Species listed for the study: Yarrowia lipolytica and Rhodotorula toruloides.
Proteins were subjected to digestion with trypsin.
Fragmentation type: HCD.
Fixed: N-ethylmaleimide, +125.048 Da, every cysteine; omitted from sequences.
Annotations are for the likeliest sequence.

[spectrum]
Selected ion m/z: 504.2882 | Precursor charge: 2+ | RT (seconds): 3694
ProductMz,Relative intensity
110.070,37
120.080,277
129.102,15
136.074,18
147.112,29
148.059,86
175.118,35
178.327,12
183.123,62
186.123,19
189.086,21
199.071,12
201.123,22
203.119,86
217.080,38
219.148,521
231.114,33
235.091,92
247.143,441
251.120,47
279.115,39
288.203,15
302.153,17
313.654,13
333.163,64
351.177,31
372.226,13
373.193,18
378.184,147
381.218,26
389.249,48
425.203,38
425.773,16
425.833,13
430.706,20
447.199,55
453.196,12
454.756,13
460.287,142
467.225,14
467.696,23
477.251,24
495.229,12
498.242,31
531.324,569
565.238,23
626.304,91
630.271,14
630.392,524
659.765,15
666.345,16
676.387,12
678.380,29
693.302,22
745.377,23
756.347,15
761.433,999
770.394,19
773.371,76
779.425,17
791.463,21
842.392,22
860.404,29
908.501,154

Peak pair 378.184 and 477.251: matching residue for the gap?
For a gap of 99.067, the match is valine (V), with residue mass 99.068.

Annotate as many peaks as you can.
175.118: y1, 288.203: y2, 389.249: y3, 460.287: y4, 531.324: y5, 630.392: y6, 761.433: y7, 381.218: y7++, 908.501: y8, 454.756: y8++, 247.143: b2, 378.184: b3, 477.251: b4, 372.226: y3-NH3, 219.148: a2, 203.119: internal MV-CO, 231.114: internal MV, 251.120: internal FM-CO, 279.115: internal FM, 302.153: internal MVA, 373.193: internal MVAA, 120.080: imm. F

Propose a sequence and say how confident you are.
1) VFMVAATLR: very strong, 99%

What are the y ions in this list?
y1, y2, y3, y4, y5, y6, y7 and y8.

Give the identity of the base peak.
Peak at m/z 761.433, assigned y7: the last 7 residues (MVAATLR), charge 1+.

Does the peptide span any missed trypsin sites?
No.

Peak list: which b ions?
b2, b3 and b4.